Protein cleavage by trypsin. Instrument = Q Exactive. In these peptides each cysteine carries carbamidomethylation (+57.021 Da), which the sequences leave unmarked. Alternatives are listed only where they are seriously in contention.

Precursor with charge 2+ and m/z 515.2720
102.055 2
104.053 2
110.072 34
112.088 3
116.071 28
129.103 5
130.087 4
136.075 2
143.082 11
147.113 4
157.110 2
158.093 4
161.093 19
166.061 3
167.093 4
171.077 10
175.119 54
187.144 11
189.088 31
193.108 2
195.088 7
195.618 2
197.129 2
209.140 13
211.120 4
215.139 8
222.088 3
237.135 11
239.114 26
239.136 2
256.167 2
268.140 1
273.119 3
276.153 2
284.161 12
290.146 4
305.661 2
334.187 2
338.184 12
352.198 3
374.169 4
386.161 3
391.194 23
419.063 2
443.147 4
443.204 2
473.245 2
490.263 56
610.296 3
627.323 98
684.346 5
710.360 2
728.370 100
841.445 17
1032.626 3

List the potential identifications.
STITHVTDR (0.99)

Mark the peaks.
y1 (175.119); y2 (290.146); y3 (391.194); y4 (490.263); y5 (627.323); y6 (728.370); b2 (189.088); y1-H2O (157.110); y1-NH3 (158.093); y2-NH3 (273.119); y3-NH3 (374.169); y5-NH3 (610.296); y6-H2O (710.360); b2-H2O (171.077); b3-H2O (284.161); a2 (161.093); internal TI-CO (187.144); internal TI-H2O (197.129); internal HV-CO (209.140); internal TH-CO (211.120); internal TI (215.139); internal HV (237.135); internal TH (239.114); internal ITH-H2O (334.187); internal THV (338.184); internal ITH (352.198); imm. H (110.072); imm. R-NH3 (112.088)

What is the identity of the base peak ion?
m/z 728.370 is y6: the last 6 residues (THVTDR), charge 1+.

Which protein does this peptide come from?
dTDP-glucose 4,6-dehydratase (rfbB, A0AAE6IU74, Treponema phagedenis), residues 291 to 299 (not unique: other genes encoding it, 1).